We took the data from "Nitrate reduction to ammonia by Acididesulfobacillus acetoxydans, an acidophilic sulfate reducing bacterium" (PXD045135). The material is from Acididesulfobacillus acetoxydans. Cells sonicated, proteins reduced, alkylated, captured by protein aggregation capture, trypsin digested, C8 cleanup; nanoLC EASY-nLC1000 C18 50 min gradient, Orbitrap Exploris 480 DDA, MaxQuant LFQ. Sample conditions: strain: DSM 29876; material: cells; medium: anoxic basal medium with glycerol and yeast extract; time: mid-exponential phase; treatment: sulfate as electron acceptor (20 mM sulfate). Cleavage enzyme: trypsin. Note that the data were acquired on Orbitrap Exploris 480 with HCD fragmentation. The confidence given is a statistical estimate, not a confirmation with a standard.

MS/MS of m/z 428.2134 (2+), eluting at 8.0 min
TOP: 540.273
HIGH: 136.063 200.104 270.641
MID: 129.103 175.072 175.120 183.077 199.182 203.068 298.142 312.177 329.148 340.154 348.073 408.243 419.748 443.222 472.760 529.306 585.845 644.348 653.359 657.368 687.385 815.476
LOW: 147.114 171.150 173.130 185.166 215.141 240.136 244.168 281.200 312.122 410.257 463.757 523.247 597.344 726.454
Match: DSLPMHR
Probability correct: 0.99
Mods: none
Formula: C35H58N12O11S
Calculated mass: 854.4069 Da
Explained intensity: 39%
Taxon: Acididesulfobacillus acetoxydans
Observed mass: 854.412 Da
Interpreted peaks:
- 175.072: a2
- 175.120: y1
- 203.068: b2
- 270.641: y4^2+
- 298.142: b3-H2O
- 312.177: y2
- 443.222: y3
- 523.247: y4-NH3
- 540.273: y4
- 653.359: y5